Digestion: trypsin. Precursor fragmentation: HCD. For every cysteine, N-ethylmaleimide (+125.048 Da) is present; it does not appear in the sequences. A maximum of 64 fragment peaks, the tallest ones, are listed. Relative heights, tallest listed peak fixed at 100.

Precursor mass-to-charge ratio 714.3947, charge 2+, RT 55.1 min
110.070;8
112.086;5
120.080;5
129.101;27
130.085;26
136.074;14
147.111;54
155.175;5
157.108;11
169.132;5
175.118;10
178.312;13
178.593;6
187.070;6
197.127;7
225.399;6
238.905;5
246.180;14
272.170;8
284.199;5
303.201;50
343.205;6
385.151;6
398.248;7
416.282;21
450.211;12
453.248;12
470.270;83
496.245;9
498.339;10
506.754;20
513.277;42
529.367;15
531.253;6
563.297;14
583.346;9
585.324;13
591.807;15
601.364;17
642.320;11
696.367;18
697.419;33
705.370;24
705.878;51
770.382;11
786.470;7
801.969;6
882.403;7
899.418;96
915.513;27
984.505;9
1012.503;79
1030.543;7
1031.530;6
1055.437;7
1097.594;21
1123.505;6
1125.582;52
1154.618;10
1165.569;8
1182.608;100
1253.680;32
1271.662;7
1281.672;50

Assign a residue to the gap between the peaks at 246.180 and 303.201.
That is a gap of 57.021, so it matches glycine (G) (residue mass 57.021).

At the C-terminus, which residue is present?
Lysine (K).

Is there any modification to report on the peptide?
Negative.

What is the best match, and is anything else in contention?
1. RIQDEAGELLGVK: 99%

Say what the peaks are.
1182.608 -> b11+; 899.418 -> b8+; 1012.503 -> b9+; 147.111 -> y1+; 1125.582 -> b10+; 705.878 -> precursor-NH3++; 303.201 -> y3+; 1281.672 -> b12+; 513.277 -> b4+; 697.419 -> y7-H2O+; 1253.680 -> y12-H2O+; 915.513 -> y9+; 129.101 -> y1-H2O+; 130.085 -> y1-NH3+; 1097.594 -> a10+; 416.282 -> y4+; 506.754 -> b9++; 591.807 -> b11++; 529.367 -> y5+; 246.180 -> y2+; 563.297 -> b10++; 450.211 -> b8++; 642.320 -> b5+; 770.382 -> b7+; 1154.618 -> a11+; 984.505 -> a9+; 496.245 -> b4-NH3+; 1165.569 -> b11-NH3+; 398.248 -> b3+; 1271.662 -> y12+; 1030.543 -> y10+; 786.470 -> y8+; 882.403 -> b8-NH3+; 187.070 -> int. GE; 112.086 -> immonium R-NH3

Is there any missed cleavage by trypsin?
Cleavage was missed after R1, for a total of 1.

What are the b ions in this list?
b3, b4, b5, b7, b8, b9, b10, b11 and b12.

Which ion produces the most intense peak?
What appears at m/z 1182.608 is b11+, namely the first 11 residues (RIQDEAGELLG), charge 1+.

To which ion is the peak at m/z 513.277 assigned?
What appears at m/z 513.277 is b4+, namely the first 4 residues (RIQD), charge 1+.